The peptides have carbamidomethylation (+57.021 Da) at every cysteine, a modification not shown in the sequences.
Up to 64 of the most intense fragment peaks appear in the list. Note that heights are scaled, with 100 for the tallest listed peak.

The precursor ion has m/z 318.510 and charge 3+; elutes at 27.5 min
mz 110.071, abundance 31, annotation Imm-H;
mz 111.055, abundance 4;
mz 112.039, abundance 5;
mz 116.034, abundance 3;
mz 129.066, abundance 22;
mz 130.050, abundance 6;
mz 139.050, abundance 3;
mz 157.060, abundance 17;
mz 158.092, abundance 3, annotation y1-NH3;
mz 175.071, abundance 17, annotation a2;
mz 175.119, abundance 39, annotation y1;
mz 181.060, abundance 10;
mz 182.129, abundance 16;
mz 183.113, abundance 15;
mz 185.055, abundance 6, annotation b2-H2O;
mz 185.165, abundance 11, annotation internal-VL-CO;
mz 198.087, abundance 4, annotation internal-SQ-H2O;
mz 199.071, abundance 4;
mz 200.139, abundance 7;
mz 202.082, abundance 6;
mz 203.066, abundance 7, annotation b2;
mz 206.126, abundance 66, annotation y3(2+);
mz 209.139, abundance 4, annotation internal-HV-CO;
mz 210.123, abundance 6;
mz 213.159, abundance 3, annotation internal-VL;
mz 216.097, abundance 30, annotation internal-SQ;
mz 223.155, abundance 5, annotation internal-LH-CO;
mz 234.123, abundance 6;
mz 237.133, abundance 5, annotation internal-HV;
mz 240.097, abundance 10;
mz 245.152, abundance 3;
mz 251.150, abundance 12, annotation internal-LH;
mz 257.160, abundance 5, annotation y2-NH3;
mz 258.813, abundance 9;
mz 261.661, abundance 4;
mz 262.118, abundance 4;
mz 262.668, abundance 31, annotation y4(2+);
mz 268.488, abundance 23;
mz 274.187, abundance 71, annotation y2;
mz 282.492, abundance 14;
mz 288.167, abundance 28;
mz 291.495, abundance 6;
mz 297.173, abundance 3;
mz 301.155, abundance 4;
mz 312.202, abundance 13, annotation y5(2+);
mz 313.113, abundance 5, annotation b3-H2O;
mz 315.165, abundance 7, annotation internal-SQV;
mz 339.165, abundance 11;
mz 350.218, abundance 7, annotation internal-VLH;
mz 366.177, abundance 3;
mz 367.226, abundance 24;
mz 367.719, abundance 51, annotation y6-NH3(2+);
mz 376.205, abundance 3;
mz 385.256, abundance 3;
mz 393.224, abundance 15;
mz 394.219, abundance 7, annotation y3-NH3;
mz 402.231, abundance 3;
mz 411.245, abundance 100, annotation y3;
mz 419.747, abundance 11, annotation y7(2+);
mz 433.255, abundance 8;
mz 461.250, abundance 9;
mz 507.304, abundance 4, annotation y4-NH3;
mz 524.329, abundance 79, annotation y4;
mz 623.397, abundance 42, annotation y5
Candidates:
1. N[Deamidated]SQVLHVR: 98%
PTMs: deamidation on N1
Intensity explained: 68%
Backbone bonds with an ion: 7 of 7
Order not shown by the fragments: none

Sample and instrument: Sample species: Homo sapiens. The protein sample was treated with trypsin for digestion. Fragmentation technique: HCD.